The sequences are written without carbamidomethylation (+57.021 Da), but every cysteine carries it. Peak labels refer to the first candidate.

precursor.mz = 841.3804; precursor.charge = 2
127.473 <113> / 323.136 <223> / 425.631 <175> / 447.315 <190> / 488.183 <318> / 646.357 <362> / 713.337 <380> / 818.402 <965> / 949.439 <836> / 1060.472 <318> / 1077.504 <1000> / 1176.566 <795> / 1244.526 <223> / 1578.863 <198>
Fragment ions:
y6: 646.357
y8 +GD: 818.402
y9 +M: 949.439
y10 +Q: 1077.504
y11 +V: 1176.566
y10-NH3: 1060.472
b5-H2O: 488.183
Candidate peptides:
1) EGTAM[Oxidation]VQMGDGVSVER (90%)
Elemental formula: C66H112N20O27S2 | Share of listed intensity explained: 75% | Species: Trichoplusia ni | Neutral mass: 1680.746 Da | Order not shown by the fragments: E1-M5, G9-D10, G11-R16

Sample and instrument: The study's record names Spodoptera frugiperda and Trichoplusia ni. Recorded for this sample: strain: High Five; material: cells; extract: tryptic peptides, high pH reversed-phase prefractionated; method: MaxQuant Andromeda peak list, HCD FTMS. Cleaved with trypsin. The peak lists were processed by MaxQuant, which moves fragments of known charge to their 1+ m/z.